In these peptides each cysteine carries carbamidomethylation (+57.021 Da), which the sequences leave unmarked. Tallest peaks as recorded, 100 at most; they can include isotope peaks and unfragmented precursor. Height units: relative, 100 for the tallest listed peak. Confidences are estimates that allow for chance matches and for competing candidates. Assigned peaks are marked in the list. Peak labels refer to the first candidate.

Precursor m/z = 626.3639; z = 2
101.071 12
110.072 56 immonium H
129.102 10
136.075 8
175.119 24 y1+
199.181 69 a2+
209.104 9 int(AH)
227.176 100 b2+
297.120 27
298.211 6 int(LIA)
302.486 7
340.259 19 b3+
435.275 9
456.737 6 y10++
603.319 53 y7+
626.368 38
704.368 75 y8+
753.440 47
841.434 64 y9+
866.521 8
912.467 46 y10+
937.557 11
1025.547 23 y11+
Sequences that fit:
1. ILIAHTGGGSGLR - 99%
PTMs: none; Share of listed intensity explained: 76%; Bonds covered: 6 of 12; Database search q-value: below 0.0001; Precursor neutral mass: 1250.713 Da; Residues the ladder does not order: G7-L12

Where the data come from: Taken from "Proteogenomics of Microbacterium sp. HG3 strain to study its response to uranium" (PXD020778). The sample comes from Microbacterium sp. Sample details: strain: HG3. enzyme=trypsin. The experiment used Q Exactive HF as its mass spectrometer.